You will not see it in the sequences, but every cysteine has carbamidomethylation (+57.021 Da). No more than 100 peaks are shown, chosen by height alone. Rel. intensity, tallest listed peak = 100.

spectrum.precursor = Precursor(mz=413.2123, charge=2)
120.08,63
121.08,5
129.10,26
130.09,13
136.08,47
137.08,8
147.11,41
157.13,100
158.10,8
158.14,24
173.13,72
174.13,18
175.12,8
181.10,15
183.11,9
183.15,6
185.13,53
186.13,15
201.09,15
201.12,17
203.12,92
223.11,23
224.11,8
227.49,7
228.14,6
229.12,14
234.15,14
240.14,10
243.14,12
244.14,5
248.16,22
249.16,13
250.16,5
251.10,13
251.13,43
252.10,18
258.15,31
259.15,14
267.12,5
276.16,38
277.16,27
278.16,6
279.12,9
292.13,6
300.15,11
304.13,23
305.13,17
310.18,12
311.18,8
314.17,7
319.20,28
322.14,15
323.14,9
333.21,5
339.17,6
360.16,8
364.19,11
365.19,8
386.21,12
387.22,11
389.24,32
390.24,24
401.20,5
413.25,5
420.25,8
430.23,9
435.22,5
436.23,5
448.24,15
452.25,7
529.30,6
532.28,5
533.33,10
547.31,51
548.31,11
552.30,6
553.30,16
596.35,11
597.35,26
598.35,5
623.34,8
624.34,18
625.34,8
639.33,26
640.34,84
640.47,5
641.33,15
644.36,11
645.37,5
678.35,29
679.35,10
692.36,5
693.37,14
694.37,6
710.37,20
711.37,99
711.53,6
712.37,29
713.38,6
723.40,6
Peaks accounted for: 120.08 (Imm-F); 121.08 (Imm-F isotope); 129.10 (y1-H2O); 130.09 (y1-NH3); 147.11 (y1); 248.16 (y2); 279.12 (b2); 319.20 (y3); 430.23 (y4-H2O); 448.24 (y4); 529.30 (y5-H2O); 547.31 (y5); 678.35 (y6); 679.35 (y6 isotope)
Proposed peptide: FMVEATK - 99%
Mods: none; Calculated monoisotopic mass: 824.4102 Da; Error: -0.2 ppm; Matched intensity: 18%; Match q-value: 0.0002; Organism: Bos taurus; Neutral mass: 824.410 Da; Stretches of unproven order: none
Further peaks fit a co-eluting peptide: LASYLEK (2+), giving 185.13 (b2); 276.16 (y2); 389.24 (y3); 435.22 (b4); 548.31 (b5); 552.30 (y4); 639.33 (y5); 710.37 (y6)

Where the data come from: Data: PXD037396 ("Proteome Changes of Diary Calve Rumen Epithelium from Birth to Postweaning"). Source organism: Bos taurus. Sample details: strain: Holstein; material: rumen epithelium. The proteins were cleaved with trypsin. Fragmentation was carried out by HCD, with Q Exactive HF as the instrument.